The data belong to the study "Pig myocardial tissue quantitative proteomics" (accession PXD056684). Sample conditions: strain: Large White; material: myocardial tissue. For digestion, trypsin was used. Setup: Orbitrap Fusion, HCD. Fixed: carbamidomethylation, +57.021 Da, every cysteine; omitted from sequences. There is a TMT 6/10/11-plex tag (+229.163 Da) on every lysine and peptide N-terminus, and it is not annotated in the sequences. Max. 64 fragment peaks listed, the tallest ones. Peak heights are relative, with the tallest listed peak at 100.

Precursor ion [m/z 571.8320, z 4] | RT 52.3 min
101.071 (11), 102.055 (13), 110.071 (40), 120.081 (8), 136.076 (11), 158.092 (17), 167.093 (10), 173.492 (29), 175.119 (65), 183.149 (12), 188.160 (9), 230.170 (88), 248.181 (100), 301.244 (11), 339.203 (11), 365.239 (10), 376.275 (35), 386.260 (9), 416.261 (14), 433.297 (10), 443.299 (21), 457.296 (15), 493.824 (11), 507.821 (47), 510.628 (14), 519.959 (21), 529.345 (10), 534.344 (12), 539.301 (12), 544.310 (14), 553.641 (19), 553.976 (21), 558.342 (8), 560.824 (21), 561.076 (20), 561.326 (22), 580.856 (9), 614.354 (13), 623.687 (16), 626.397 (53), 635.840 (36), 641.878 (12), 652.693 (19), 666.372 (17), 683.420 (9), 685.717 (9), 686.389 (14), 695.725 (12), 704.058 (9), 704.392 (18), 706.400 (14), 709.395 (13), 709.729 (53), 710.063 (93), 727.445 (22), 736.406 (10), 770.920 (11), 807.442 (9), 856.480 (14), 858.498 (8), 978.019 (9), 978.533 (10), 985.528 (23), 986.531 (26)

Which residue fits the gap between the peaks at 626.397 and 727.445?
It works out to 101.048, which fits threonine (T) (residue mass 101.048).

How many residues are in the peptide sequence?
16 residues in total.

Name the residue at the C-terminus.
Arginine [R].

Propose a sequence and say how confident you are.
VGAAKEEREETPIQLR
Confidence in the match: 0.99

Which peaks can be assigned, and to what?
y1: 175.119
y3: 416.261
y4: 529.345
y5: 626.397
y6: 727.445
y7: 856.480
y8: 985.528
y10(2+): 635.840
y15(2+): 978.533
y15(3+): 652.693
b2: 386.260
b3: 457.296
b5(2+): 443.299
b6(2+): 507.821
b10(3+): 519.959
b11(3+): 553.641
b13(3+): 623.687
b14(3+): 666.372
y1-17: 158.092
b8-17(2+): 641.878
b9-17(2+): 706.400
b10-17(2+): 770.920
a1: 301.244
internal PIQ: 339.203
internal AKE: 558.342
imm. Q: 101.071
imm. E: 102.055
whole tag: 230.170
b11(3+) isotope: 553.976
y8 isotope: 986.531

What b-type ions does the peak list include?
b2, b3, b5, b6, b10, b11, b13 and b14.

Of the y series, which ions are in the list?
y1, y3, y4, y5, y6, y7, y8, y10 and y15.

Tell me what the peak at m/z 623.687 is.
The ion b13(3+) gives the peak at m/z 623.687; it corresponds to the first 13 residues (VGAAKEEREETPI), charge 3+.